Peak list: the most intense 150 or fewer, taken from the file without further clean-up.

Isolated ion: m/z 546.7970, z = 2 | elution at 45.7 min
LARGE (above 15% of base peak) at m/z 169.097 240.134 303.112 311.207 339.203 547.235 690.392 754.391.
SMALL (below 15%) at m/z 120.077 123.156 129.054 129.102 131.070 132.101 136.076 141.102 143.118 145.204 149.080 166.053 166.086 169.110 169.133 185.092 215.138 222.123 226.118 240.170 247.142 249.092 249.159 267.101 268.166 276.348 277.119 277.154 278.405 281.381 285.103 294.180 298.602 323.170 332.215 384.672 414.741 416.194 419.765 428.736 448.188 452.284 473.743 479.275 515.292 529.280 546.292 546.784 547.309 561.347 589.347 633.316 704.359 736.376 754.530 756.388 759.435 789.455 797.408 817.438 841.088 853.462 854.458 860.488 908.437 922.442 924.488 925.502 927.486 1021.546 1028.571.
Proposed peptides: {"APAVPQLLHM[Oxidation]": "99%"}
Modified residues: oxidation on M10 | Monoisotopic mass: 1091.5798 Da | Cleavages seen: 8 of 9 | Protein's organism: Homo sapiens | Measured neutral mass: 1091.579 Da
Peaks accounted for: 166.05 = y(1) | 303.11 = y(2) | 416.19 = y(3) | 529.28 = y(4) | 754.39 = y(6) | 853.46 = y(7) | 924.49 = y(8) | 1021.55 = y(9) | 169.10 = b(2) | 240.13 = b(3) | 339.20 = b(4) | 285.10 = y(2)-H2O | 690.39 = y(6)-CH4SO | 789.46 = y(7)-CH4SO | 222.12 = b(3)-H2O | 141.10 = a(2) | 311.21 = a(4) | 226.12 = internal-PQ | 268.17 = internal-PAV | 452.28 = internal-PQLL | 589.35 = internal-PQLLH | 854.46 = y(7) isotope

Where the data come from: Source organism: Homo sapiens. Cryomilled cell lysis, HLA-I immunoaffinity purification with W6/32, acid elution, RP-HPLC fractionation pooled into 9 pools, iRT peptides spiked; DDA LC-MS/MS on Q Exactive Plus. The sample: strain: C1R.B*07:02; material: B-lymphoblastoid cells; genotype: transfected with HLA-B*07:02; treatment: uninfected; extract: HLA class I peptides immunopurified with W6/32 antibody; fraction: pool 6. The peptides were not produced by a protease digestion step.